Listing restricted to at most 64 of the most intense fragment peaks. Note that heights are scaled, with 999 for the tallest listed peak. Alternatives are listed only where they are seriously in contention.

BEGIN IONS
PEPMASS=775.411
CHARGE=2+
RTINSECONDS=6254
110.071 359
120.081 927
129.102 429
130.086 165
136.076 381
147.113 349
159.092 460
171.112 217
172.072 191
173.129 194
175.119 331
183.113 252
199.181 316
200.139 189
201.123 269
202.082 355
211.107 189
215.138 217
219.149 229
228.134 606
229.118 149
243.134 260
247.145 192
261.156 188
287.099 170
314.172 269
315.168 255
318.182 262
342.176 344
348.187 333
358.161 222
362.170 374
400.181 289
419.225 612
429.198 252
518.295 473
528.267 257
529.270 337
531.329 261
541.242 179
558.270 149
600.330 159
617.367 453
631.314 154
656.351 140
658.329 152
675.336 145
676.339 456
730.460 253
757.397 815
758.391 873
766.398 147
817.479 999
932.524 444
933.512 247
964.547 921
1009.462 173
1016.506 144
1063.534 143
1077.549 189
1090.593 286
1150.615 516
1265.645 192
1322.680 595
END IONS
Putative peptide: LNGDWFSIVVASNK
ID confidence: 99%
Share of listed intensity explained: 53% | Measured neutral mass: 1548.807 Da | Residues whose order the peaks leave open: L1-N2
Fragment matches:
  147.113 y(1)+ +K
  261.156 y(2)+ +N
  348.187 y(3)+ +S
  419.225 y(4)+ +A
  518.295 y(5)+ +V
  617.367 y(6)+ +V
  730.460 y(7)+ +I
  817.479 y(8)+ +S
  964.547 y(9)+ +F
  1150.615 y(10)+ +W
  1265.645 y(11)+ +D
  1322.680 y(12)+ +G
  228.134 b(2)+ +LN
  400.181 b(4)+ +GD
  129.102 y(1)-H2O+
  130.086 y(1)-NH3+
  600.330 y(6)-NH3+
  211.107 b(2)-NH3+
  200.139 a(2)+
  766.398 p-H2O++
  171.112 int(VA)
  172.072 int(NG)
  173.129 int(SI-CO)
  183.113 int(SI-H2O)
  201.123 int(SI)
  202.082 int(SN)
  287.099 int(NGD)
  120.081 immonium F
  159.092 immonium W

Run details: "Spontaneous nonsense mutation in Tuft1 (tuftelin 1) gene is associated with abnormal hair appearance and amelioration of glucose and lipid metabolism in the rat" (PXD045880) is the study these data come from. This one is from Rattus norvegicus. Sample details: strain: BXH6 recombinant inbred; material: liver; genotype: Tuft1 nonsense mutant. Digestion was done with trypsin. Setup: Orbitrap Exploris 480, HCD.